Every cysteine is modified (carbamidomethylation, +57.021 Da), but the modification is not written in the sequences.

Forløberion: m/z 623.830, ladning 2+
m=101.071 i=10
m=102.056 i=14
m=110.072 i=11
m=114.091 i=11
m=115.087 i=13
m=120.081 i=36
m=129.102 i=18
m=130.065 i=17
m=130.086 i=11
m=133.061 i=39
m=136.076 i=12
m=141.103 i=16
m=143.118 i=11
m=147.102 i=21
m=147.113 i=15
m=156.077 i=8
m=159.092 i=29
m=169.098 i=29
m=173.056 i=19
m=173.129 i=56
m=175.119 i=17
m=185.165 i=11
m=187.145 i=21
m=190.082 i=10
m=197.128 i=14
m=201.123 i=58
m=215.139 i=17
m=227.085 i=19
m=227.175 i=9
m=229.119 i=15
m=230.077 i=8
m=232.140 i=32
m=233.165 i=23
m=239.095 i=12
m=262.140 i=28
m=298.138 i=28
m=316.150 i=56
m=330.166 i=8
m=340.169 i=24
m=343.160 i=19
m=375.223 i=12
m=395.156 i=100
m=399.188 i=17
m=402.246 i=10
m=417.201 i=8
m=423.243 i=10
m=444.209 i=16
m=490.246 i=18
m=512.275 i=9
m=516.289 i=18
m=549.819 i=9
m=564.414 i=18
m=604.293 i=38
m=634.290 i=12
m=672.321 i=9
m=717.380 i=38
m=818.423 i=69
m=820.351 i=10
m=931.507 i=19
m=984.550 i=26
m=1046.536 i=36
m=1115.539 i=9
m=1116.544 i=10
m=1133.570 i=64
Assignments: 147.113 -> y1 +K; 262.140 -> y2 +D; 375.223 -> y3 +I; 490.246 -> y4 +D; 604.293 -> y5 +N; 717.380 -> y6 +I; 818.423 -> y7 +T; 931.507 -> y8 +L; 1046.536 -> y9 +D; 1133.570 -> y10 +S; 201.123 -> b2 +IS; 316.150 -> b3 +D; 129.102 -> y1-H2O; 130.086 -> y1-NH3; 1116.544 -> y10-NH3; 298.138 -> b3-H2O; 512.275 -> b5-H2O; 173.129 -> a2; 187.145 -> internal LT-CO; 197.128 -> internal LT-H2O; 215.139 -> internal LT; 229.119 -> internal DL; 230.077 -> internal ND; 330.166 -> internal DLT; 343.160 -> internal IND; 417.201 -> internal SDLT; 444.209 -> internal TIND
Sequences that fit: {"ISDLTINDIDK": "99%"}
Bond coverage: 10 of 10
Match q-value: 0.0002

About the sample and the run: The peptides come from proteins digested with trypsin. Fragmentation by HCD; spectra measured on Q Exactive HF.